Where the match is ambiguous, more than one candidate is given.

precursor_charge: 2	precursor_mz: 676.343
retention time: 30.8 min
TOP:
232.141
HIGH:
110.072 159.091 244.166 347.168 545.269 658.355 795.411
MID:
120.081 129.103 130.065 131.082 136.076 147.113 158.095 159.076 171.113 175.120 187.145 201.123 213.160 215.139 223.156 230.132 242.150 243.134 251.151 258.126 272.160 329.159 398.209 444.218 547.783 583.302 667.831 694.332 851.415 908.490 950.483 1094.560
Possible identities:
1) WAADIHITPN(deam)GR (firm)
Mods: deamidation on N10 | Bonds covered: 11 of 11 | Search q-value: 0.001 | Precursor neutral mass: 1350.671 Da | Residues whose order the peaks leave open: none
Matched peaks:
- 110.07: imm. H
- 158.10: y1-17
- 159.09: imm. W
- 175.12: y1
- 187.15: int IT-28
- 215.14: int IT
- 223.16: int IH-28
- 230.13: a2
- 232.14: y2
- 251.15: int IH
- 258.13: b2
- 329.16: b3
- 347.17: y3
- 398.21: y7^2
- 444.22: y4
- 545.27: y5
- 547.78: y10^2
- 583.30: y11^2
- 658.36: y6
- 667.83: parent-17^2
- 694.33: b6
- 795.41: y7
- 908.49: y8
- 1094.56: y10

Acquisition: Enzyme: trypsin. For these measurements the instrument was Q Exactive.